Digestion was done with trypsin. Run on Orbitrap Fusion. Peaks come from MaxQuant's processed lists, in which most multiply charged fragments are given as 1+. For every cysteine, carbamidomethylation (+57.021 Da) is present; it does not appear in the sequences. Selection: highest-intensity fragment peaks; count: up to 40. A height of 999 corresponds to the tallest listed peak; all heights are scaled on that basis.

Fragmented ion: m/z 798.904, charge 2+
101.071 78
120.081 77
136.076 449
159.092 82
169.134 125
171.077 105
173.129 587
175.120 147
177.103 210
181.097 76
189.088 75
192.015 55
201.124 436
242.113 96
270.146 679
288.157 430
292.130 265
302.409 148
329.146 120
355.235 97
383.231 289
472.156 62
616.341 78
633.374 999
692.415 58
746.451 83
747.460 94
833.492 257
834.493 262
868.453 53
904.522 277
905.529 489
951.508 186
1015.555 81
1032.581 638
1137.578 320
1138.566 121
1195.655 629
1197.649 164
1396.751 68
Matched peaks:
y1 175.120
y6 692.415
y9 951.508
y11 1137.578
b2 189.088
b2-H2O 171.077
b3-H2O 242.113
b4-H2O 329.146
F immonium 120.081
Rank 1: TSASIGEGMASLFLGR - 90%
Modified residues: none; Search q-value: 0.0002; Measured neutral mass: 1595.793 Da